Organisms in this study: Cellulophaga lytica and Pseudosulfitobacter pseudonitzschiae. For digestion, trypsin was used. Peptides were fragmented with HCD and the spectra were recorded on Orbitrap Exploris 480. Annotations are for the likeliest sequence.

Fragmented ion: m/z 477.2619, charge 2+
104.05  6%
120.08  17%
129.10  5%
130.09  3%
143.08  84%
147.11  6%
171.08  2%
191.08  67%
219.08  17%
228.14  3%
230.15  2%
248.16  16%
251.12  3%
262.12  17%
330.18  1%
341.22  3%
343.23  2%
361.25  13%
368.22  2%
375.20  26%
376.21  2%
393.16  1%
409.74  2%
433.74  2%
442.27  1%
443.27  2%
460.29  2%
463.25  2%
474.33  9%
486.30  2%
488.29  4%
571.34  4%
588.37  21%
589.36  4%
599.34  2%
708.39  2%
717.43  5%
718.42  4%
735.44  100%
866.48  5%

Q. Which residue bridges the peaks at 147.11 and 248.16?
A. Spacing 101.05 -> threonine (T), residue mass 101.05.

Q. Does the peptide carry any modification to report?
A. Modifications to report: none.

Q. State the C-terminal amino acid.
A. Residue: lysine (K).

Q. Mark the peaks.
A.
147.11,y1 +K
248.16,y2 +T
361.25,y3 +L
474.33,y4 +L
588.37,y5 +N
735.44,y6 +F
368.22,y6 2+
866.48,y7 +M
433.74,y7 2+
219.08,b2 +SM
129.10,y1-H2O
130.09,y1-NH3
230.15,y2-H2O
343.23,y3-H2O
571.34,y5-NH3
717.43,y6-H2O
718.42,y6-NH3
191.08,a2
228.14,NL internal
262.12,FN internal
341.22,NLL internal
375.20,FNL internal
393.16,MFN internal
442.27,NLLT internal
488.29,FNLL internal
104.05,imm. M
120.08,imm. F

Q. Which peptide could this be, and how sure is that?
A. SMFNLLTK (secure)

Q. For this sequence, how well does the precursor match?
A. With a calculated m/z of 477.2599, the error comes to +4.3 ppm.

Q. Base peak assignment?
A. m/z 735.44 = y6; the last 6 residues (FNLLTK), charge 1+.